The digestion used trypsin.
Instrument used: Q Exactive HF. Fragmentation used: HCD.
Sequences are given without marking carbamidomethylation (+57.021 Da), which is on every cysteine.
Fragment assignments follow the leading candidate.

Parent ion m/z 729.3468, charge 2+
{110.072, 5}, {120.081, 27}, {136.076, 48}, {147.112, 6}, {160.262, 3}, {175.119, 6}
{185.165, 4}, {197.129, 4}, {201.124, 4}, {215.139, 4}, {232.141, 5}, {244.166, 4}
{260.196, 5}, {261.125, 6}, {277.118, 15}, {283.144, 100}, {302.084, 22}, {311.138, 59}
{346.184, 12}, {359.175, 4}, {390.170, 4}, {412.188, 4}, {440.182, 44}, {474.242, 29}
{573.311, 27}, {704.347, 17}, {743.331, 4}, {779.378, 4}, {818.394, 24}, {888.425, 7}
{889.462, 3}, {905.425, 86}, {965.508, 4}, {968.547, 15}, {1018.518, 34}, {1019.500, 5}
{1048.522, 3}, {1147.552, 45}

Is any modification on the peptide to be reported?
None to report.

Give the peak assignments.
175.12: y(1); 232.14: y(2); 346.18: y(3); 474.24: y(4); 573.31: y(5); 704.35: y(6); 818.39: y(7); 905.43: y(8); 1018.52: y(9); 1147.55: y(10); 311.14: b(2); 440.18: b(3); 283.14: a(2); 412.19: a(3); 201.12: internal-IS; 277.12: internal-FE; 359.18: internal-MVQ; 120.08: F immonium; 136.08: Y immonium

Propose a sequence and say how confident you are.
YFEISNMVQNGR
ID confidence: almost certain

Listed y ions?
y1, y2, y3, y4, y5, y6, y7, y8, y9 and y10.

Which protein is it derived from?
Uncharacterized protein (BSQ50_07835, A0A3S6QWP3, Liquorilactobacillus nagelii), residues 21 to 32 (other genes whose proteins hold it: 1).

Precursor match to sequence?
Theoretical m/z 729.3457; mass error +1.5 ppm.